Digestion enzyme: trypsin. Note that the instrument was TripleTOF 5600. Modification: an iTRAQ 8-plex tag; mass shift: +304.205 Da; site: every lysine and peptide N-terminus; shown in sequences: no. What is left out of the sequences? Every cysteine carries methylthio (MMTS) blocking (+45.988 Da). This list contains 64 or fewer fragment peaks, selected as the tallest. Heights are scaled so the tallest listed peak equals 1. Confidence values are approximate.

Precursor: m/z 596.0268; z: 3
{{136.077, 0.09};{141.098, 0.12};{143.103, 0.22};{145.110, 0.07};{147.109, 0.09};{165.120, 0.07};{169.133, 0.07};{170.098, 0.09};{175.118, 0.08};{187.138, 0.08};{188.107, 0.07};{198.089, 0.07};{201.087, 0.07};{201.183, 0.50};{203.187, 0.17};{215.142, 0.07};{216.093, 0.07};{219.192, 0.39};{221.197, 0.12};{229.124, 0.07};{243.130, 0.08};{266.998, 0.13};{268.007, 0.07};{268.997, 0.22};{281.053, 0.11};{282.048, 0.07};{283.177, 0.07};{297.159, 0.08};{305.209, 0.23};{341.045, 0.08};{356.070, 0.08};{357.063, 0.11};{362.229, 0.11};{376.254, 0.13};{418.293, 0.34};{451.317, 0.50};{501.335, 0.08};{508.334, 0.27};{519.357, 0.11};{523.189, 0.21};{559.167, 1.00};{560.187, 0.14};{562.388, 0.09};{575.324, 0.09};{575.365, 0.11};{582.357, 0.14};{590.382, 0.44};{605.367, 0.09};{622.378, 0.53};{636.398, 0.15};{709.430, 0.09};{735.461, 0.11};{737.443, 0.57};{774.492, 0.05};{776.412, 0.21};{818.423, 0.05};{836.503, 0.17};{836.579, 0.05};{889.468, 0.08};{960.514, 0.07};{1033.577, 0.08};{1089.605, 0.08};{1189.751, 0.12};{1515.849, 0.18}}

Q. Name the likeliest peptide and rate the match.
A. LTAFVNTLNGK
Probability: 99%

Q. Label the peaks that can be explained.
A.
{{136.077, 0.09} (?);{141.098, 0.12} (?);{143.103, 0.22} (?);{145.110, 0.07} (?);{147.109, 0.09} (?);{165.120, 0.07} (?);{169.133, 0.07} (?);{170.098, 0.09} (?);{175.118, 0.08} (?);{187.138, 0.08} (?);{188.107, 0.07} (?);{198.089, 0.07} (?);{201.087, 0.07} (?);{201.183, 0.50} (?);{203.187, 0.17} (?);{215.142, 0.07} (?);{216.093, 0.07} (?);{219.192, 0.39} (?);{221.197, 0.12} (?);{229.124, 0.07} (?);{243.130, 0.08} (?);{266.998, 0.13} (?);{268.007, 0.07} (?);{268.997, 0.22} (?);{281.053, 0.11} (?);{282.048, 0.07} (?);{283.177, 0.07} (?);{297.159, 0.08} (?);{305.209, 0.23} (cleaved tag);{341.045, 0.08} (?);{356.070, 0.08} (?);{357.063, 0.11} (?);{362.229, 0.11} (?);{376.254, 0.13} (?);{418.293, 0.34} (b1);{451.317, 0.50} (y1);{501.335, 0.08} (b2-H2O);{508.334, 0.27} (y2);{519.357, 0.11} (?);{523.189, 0.21} (?);{559.167, 1.00} (?);{560.187, 0.14} (?);{562.388, 0.09} (a3);{575.324, 0.09} (?);{575.365, 0.11} (?);{582.357, 0.14} (?);{590.382, 0.44} (b3);{605.367, 0.09} (?);{622.378, 0.53} (y3);{636.398, 0.15} (?);{709.430, 0.09} (?);{735.461, 0.11} (y4);{737.443, 0.57} (b4);{774.492, 0.05} (?);{776.412, 0.21} (?);{818.423, 0.05} (?);{836.503, 0.17} (b5);{836.579, 0.05} (?);{889.468, 0.08} (?);{960.514, 0.07} (?);{1033.577, 0.08} (b7-H2O);{1089.605, 0.08} (?);{1189.751, 0.12} (?);{1515.849, 0.18} (?)}

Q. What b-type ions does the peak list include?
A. b1, b3, b4 and b5.